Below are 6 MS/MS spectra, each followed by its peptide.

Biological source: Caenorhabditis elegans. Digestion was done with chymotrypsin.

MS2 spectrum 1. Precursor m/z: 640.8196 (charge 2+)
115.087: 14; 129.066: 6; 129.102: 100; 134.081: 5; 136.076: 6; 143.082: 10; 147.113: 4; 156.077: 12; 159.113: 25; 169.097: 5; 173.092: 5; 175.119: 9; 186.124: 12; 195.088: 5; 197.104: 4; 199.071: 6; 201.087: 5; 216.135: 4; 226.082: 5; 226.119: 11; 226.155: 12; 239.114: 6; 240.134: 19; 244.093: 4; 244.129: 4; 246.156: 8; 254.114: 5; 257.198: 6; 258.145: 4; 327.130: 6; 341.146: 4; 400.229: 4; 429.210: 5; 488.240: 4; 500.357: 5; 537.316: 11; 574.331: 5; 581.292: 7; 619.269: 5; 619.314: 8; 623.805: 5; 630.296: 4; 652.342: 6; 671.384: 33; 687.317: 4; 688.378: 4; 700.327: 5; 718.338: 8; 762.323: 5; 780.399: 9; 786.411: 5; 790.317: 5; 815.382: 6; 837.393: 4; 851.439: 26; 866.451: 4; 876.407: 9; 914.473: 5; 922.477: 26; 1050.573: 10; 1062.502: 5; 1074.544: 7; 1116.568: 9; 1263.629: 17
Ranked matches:
1) NDKAAQDKARY via the M+1 peak	90%
Matched intensity: 17%
Protein's organism: Caenorhabditis elegans
Neutral mass: 1279.625 Da (M+1 peak)
Identified fragments:
537.316 → y4
652.342 → y5
780.399 → y6
851.439 → y7
922.477 → y8
1050.573 → y9
429.210 → b4
341.146 → b3-NH3
136.076 → Y immonium

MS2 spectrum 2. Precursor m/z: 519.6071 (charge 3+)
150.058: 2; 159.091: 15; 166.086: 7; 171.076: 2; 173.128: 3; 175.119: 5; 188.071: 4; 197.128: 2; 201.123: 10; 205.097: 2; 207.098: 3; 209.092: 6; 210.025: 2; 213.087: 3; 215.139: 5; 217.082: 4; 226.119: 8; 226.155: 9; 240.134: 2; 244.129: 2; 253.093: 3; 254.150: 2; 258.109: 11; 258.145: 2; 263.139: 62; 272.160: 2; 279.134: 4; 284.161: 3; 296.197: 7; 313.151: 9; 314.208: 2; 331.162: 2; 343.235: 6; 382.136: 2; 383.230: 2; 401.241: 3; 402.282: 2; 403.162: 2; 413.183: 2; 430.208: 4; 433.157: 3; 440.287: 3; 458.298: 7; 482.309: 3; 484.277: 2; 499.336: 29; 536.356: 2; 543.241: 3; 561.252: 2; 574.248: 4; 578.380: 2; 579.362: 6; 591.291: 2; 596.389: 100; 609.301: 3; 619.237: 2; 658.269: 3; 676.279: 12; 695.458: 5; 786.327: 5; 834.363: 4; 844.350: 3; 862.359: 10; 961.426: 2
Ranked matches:
1) DKSETDWVPPKVR	99%
Matched intensity: 57%
Neutral mass: 1555.799 Da
Termini: one end was not made by the enzyme
Identified fragments:
175.119 → y1
402.282 → y3
499.336 → y4
596.389 → y5
695.458 → y6
244.129 → b2
331.162 → b3
166.086 → b3++
561.252 → b5
676.279 → b6
862.359 → b7
961.426 → b8
482.309 → y4-NH3
579.362 → y5-NH3
226.119 → b2-H2O
313.151 → b3-H2O
543.241 → b5-H2O
658.269 → b6-H2O
844.350 → b7-H2O
834.363 → a7
197.128 → int VP
217.082 → int SE
226.155 → int PK
403.162 → int TDW
433.157 → int SETD
159.091 → W immonium

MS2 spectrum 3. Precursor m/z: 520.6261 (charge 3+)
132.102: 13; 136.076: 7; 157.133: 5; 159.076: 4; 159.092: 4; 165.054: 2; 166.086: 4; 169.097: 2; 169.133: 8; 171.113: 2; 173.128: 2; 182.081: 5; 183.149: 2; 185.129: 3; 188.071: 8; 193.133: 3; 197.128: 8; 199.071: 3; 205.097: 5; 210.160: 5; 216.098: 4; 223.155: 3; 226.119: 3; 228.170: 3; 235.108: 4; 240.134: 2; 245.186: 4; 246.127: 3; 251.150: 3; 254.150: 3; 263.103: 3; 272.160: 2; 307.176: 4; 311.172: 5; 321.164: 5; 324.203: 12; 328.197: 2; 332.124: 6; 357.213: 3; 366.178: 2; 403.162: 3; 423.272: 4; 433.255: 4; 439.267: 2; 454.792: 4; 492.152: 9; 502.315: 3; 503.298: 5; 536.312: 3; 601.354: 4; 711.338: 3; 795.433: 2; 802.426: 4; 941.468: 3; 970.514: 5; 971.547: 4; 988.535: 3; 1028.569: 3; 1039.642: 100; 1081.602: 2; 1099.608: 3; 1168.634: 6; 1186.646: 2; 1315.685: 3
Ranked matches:
1) VKESKTVAGAGASEIL	99%
Matched intensity: 17%
Protein's organism: Caenorhabditis elegans
Neutral mass: 1558.856 Da
Termini: one end was not made by the enzyme
Identified fragments:
132.102 → y1
245.186 → y2
988.535 → y11
228.170 → b2
357.213 → b3
971.547 → b10
1028.569 → b11
1099.608 → b12
1186.646 → b13
1315.685 → b14
970.514 → y11-H2O
210.160 → b2-H2O
1081.602 → b12-H2O
1168.634 → b13-H2O

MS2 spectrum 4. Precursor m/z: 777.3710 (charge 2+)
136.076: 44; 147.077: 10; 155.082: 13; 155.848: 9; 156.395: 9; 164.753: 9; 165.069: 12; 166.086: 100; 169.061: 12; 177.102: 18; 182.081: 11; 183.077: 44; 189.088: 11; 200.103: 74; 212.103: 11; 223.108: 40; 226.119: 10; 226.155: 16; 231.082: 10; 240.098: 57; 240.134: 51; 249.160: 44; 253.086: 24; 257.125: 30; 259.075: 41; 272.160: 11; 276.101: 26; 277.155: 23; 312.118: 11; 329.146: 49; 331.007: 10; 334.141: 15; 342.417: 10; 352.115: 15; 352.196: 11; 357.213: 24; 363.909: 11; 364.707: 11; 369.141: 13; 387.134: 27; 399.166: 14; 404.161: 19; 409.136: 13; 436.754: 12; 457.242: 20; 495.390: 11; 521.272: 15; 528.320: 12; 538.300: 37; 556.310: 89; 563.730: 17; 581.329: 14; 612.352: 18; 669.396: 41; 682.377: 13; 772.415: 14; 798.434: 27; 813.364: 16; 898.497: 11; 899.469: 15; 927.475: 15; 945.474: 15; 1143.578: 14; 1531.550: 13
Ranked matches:
1) AQEKVIEM[Oxidation]QQEGF via the M+1 peak	99%
Matched intensity: 42%
Protein's organism: Caenorhabditis elegans
Neutral mass: 1552.727 Da (M+1 peak)
Identified fragments:
166.086 → y1
223.108 → y2
200.103 → b2
329.146 → b3
457.242 → b4
556.310 → b5
669.396 → b6
798.434 → b7
945.474 → b8
334.141 → y3-H2O
183.077 → b2-NH3
312.118 → b3-NH3
538.300 → b5-H2O
357.213 → int EKV
404.161 → int M[Oxidation]QQ

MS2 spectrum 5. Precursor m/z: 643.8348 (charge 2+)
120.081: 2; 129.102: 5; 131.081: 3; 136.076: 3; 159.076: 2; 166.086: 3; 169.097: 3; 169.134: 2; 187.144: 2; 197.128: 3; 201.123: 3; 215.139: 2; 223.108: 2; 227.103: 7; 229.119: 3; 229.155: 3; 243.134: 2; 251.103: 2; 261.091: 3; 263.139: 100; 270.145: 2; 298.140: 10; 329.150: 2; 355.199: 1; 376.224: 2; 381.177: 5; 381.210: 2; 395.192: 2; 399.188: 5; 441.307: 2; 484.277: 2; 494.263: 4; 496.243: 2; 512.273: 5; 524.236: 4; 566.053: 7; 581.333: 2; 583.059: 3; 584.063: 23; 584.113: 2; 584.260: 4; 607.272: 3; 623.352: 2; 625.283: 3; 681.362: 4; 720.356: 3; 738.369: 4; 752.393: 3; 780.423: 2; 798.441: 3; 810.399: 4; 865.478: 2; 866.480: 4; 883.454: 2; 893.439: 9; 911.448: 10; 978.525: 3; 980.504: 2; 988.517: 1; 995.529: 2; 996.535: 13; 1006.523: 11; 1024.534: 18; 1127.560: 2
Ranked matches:
1) KSAPEPAETLPF	90%
Matched intensity: 66%
Protein's organism: Caenorhabditis elegans
Neutral mass: 1285.655 Da
Termini: one end was not made by the enzyme
Identified fragments:
166.086 → y1
263.139 → y2
376.224 → y3
681.362 → b7
810.399 → b8
911.448 → b9
1024.534 → b10
270.145 → b3-NH3
496.243 → b5-NH3
893.439 → b9-H2O
1006.523 → b10-H2O
883.454 → a9
996.535 → a10
131.081 → int SA-CO
159.076 → int SA
169.097 → int AP
187.144 → int TL-CO
197.128 → int TL-H2O
215.139 → int TL
227.103 → int PE
298.140 → int APE
395.192 → int APEP
399.188 → int PAET
512.273 → int PAETL
524.236 → int PEPAE
625.283 → int PEPAET
120.081 → F immonium

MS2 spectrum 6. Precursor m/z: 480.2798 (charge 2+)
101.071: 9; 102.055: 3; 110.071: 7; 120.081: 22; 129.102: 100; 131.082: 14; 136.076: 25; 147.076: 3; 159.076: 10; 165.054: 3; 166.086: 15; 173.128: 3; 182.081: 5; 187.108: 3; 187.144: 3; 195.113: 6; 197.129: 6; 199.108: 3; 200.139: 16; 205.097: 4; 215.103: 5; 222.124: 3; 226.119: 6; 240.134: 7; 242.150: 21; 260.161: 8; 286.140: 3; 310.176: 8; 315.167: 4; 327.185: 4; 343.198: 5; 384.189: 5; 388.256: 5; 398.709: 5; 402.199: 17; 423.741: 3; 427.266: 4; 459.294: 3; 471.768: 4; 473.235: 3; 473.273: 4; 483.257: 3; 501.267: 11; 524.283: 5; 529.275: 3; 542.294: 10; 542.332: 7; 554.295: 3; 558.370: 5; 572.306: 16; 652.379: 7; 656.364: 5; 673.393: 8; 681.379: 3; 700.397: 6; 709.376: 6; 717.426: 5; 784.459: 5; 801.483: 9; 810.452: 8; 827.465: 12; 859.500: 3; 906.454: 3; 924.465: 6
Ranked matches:
1) SAKDVAKQL	99%
Matched intensity: 36%
Protein's organism: Caenorhabditis elegans
Neutral mass: 958.545 Da
Termini: one end was not made by the enzyme
Identified fragments:
260.161 → y2
388.256 → y3
459.294 → y4
673.393 → y6
801.483 → y7
159.076 → b2
402.199 → b4
501.267 → b5
572.306 → b6
700.397 → b7
242.150 → y2-H2O
656.364 → y6-NH3
784.459 → y7-NH3
384.189 → b4-H2O
483.257 → b5-H2O
554.295 → b6-H2O
810.452 → b8-H2O
131.082 → a2
473.273 → a5
471.768 → prec-NH3++
286.140 → int DVA
315.167 → int AKD
343.198 → int KDV
427.266 → int VAKQ
101.071 → Q immonium